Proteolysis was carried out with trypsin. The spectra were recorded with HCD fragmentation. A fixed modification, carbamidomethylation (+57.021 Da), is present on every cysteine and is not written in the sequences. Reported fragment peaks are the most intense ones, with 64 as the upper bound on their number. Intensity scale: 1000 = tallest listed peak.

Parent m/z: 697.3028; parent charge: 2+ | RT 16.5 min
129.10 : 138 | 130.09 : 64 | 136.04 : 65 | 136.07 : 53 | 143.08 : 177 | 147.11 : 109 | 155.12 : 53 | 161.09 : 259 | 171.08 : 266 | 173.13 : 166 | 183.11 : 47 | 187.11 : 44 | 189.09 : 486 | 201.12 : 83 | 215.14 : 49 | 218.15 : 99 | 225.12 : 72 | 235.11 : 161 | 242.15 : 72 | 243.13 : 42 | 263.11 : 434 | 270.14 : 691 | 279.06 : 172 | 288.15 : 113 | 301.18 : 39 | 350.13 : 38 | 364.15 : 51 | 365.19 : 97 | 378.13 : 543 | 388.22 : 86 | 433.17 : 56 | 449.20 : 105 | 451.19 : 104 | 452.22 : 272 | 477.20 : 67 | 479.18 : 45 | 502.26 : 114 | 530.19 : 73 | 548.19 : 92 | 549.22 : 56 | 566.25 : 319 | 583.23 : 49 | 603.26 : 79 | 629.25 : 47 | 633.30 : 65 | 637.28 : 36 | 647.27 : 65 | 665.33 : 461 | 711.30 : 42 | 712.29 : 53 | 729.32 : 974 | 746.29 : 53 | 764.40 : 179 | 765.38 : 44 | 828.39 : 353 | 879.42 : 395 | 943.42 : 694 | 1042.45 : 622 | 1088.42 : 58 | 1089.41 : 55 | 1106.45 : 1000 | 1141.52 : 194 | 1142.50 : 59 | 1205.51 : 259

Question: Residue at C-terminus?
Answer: It is lysine (K).

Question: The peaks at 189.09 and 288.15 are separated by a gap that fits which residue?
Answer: The spacing of 99.06 matches valine (V), whose residue mass is 99.07.

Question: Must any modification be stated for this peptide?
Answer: Yes, list dioxidation on M4 and oxidation on M10.

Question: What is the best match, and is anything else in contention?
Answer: STVM[+31.9898]DVYNSM[+15.9949]AK
Confidence: 0.90
Could also be: nothing close

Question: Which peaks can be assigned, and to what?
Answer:
m/z 129.10: y1-H2O
m/z 130.09: y1-NH3
m/z 136.07: immonium Y
m/z 147.11: y1
m/z 161.09: a2
m/z 171.08: b2-H2O
m/z 189.09: b2
m/z 201.12: y2-NH3
m/z 218.15: y2
m/z 235.11: internal VM[+31.9898]-CO
m/z 263.11: internal VM[+31.9898]
m/z 270.14: b3-H2O
m/z 279.06: internal M[+31.9898]D
m/z 288.15: b3
m/z 301.18: y3-CH4SO
m/z 364.15: internal TVM[+31.9898]
m/z 365.19: y3
m/z 378.13: internal VM[+31.9898]D
m/z 388.22: y4-CH4SO
m/z 433.17: b4-H2O
m/z 451.19: b4
m/z 452.22: y4
m/z 477.20: internal VM[+31.9898]DV
m/z 502.26: y5-CH4SO
m/z 603.26: y10^2
m/z 647.27: b6-H2O
m/z 665.33: y6-CH4SO
m/z 729.32: y6
m/z 764.40: y7-CH4SO
m/z 828.39: y7
m/z 879.42: y8-CH4SO
m/z 943.42: y8
m/z 1042.45: y9-CH4SO
m/z 1106.45: y9
m/z 1141.52: y10-CH4SO
m/z 1205.51: y10

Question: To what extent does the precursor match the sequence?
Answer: Calculated m/z 697.3023 implies an error of +0.7 ppm.

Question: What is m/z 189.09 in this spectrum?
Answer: The peak at m/z 189.09 is b2: the first 2 residues (ST), charge 1+.

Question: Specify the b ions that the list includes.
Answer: b2, b3 and b4.